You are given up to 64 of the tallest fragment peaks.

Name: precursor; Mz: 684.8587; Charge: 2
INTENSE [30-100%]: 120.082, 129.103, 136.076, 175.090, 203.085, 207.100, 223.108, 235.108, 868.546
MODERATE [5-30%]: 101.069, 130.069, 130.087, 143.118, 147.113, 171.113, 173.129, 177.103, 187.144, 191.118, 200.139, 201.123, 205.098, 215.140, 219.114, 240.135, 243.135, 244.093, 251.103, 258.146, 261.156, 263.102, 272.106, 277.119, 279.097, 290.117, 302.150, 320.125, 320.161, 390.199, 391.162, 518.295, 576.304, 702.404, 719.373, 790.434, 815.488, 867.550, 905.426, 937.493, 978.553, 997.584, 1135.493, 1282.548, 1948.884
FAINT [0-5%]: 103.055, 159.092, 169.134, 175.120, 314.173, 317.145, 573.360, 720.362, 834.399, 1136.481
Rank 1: DFQYLEAELIK
Est. probability: 99%
Mods: none; Chemical formula: C64H97N13O20; Theoretical neutral mass: 1367.6973 Da; Cleavages seen: 6 of 10; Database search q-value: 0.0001
Matched peaks: 120.082 Imm-F; 129.103 y1-H2O+; 130.087 y1-NH3+; 136.076 Imm-Y; 147.113 y1+; 235.108 a2+; 263.102 b2+; 314.173 int. LEA; 391.162 b3+; 573.360 y5+; 702.404 y6+; 815.488 y7+; 978.553 y8+
Probably co-isolated: MASYDGFELENAKFDDADSNKEGGK, charge 4, m/z 685.31; its peaks: 203.085 b2+; 261.156 y3+; 290.117 b3+; 390.199 y4+; 518.295 y5+; 719.373 y7+; 834.399 y8+; 1135.493 y11+; 1282.548 y12+

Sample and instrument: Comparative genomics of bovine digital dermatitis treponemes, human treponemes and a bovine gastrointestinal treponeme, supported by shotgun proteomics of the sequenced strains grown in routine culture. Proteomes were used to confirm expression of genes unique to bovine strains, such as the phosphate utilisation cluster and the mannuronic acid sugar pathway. Sample details: organism: Treponema sp. T19; material: cell pellet. Enzyme used for proteolysis: trypsin. What were the spectra measured on? Q Exactive.